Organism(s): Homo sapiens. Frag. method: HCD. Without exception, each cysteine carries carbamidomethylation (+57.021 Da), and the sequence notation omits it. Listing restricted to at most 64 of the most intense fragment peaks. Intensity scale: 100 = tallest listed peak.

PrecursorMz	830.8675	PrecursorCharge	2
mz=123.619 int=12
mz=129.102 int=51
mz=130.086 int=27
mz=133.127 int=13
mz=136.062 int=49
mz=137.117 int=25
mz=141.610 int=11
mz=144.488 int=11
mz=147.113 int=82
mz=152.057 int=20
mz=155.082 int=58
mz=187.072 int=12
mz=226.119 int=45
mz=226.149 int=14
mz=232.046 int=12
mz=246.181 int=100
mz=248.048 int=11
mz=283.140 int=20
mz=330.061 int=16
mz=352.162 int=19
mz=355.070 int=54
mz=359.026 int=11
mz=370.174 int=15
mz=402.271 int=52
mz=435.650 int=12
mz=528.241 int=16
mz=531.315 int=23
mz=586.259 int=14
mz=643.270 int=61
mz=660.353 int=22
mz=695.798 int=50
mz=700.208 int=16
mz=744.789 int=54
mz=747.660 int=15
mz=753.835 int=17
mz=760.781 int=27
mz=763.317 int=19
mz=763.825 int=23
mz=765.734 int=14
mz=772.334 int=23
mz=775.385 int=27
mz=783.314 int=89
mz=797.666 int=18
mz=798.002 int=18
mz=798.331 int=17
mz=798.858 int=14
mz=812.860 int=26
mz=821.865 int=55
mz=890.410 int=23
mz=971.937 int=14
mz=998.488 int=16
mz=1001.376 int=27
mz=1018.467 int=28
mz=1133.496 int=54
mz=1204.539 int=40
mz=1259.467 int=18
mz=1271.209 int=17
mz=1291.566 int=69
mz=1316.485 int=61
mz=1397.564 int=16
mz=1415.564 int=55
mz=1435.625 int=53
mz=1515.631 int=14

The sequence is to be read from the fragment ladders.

The precursor appears at m/z 830.8675 with charge 2+; its neutral mass is 1659.720 Da.

y series, read from the C-terminus, beginning at water plus a proton (19.018):
y1 147.113: +128.095 = K
y2 246.181: +99.068 = V
y 402.271: +156.090 = a gap, perhaps R, or G + V
y 531.315: +129.044 = E
y 660.353: +129.038 = E
y 775.385: +115.032 = D
y 890.410: +115.025 = D
y 1018.467: +128.057 = Q
y 1133.496: +115.029 = D
y 1204.539: +71.043 = A
y 1291.566: +87.027 = S
y 1435.625: +144.059 = a gap, perhaps G + S
Last y ion to MH+: 225.10 = a gap, perhaps P + Q

b series (read from the N-terminus; start 1.007, a proton):
b2 155.082: +154.075 = a gap, perhaps G + P
b3 226.119: +71.037 = A
b4 283.140: +57.021 = G
b5 370.174: +87.034 = S
b7 528.241: +158.067 = a gap, perhaps A + S, or G + T
b8 643.270: +115.029 = D
b 1001.376: +358.106 = a stretch of undetermined residues
b 1259.467: +258.091 = tentatively E + E
b 1316.485: +57.018 = G
b 1415.564: +99.079 = V
From the final b ion to the full peptide (MH+, water subtracted): 227.15 = a gap, perhaps A + R, or K + V

Reading, N- to C-terminus: [gap 154.075]AGSSADQDDEEGVVK (unresolved stretches are given as masses).

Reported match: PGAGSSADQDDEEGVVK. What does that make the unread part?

PG accounts for the 154.075 gap (calc. 154.074).
Peptide mass: 1659.722 Da (calculated).

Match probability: 0.99
Peak identities: 129.102 -> y1-18, 130.086 -> y1-17, 147.113 -> y1, 155.082 -> b2, 187.072 -> int(AD), 226.119 -> b3, 246.181 -> y2, 283.140 -> b4, 352.162 -> b5-18, 370.174 -> b5, 402.271 -> y4, 528.241 -> b7, 531.315 -> y5, 643.270 -> b8, 660.353 -> y6, 753.835 -> y15^2, 775.385 -> y7, 821.865 -> prec-18^2, 890.410 -> y8, 1001.376 -> b11, 1018.467 -> y9, 1133.496 -> y10, 1204.539 -> y11, 1259.467 -> b13, 1291.566 -> y12, 1316.485 -> b14, 1415.564 -> b15, 1435.625 -> y14